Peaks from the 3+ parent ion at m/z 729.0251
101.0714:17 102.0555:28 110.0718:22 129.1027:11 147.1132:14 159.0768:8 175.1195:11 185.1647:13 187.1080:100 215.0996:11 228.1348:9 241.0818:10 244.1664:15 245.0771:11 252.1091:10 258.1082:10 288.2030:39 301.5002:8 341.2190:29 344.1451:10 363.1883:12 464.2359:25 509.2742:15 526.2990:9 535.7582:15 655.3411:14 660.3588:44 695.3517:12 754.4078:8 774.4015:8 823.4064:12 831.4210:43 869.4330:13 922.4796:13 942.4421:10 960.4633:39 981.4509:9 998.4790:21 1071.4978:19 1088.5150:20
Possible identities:
  VLNQAEVDEVQEGNPVTTDK - almost certain
Mods: none; Elemental formula: C91H149N25O37; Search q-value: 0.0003; Source protein: Caspase 1 (CASP1, A0A8V1AL60); Protein positions: 34-53; Measured neutral mass: 2184.053 Da
What each peak is: y6+ (660.3588) | y8+ (831.4210) | y9+ (960.4633) | immonium E (102.0555) | y4+ (464.2359) | b9+ (998.4790) | y10+ (1088.5150) | y10-NH3+ (1071.4978) | immonium Q (101.0714) | b5-NH3+ (509.2742) | y10-H2O++ (535.7582) | b6+ (655.3411) | y1+ (147.1132) | b8+ (869.4330) | a2+ (185.1647) | y3+ (363.1883) | y1-H2O+ (129.1027) | int DE (245.0771) | int QE (258.1082) | y9-H2O+ (942.4421) | int EVD (344.1451) | int LN (228.1348) | b9-NH3+ (981.4509) | b5+ (526.2990) | y7+ (774.4015) | b7+ (754.4078)

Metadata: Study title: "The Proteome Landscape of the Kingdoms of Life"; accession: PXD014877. Experimental condition: organism: Gallus gallus; fraction: high-pH fraction 7. Proteins were digested with trypsin. Instrument: Q Exactive (fragmentation by HCD).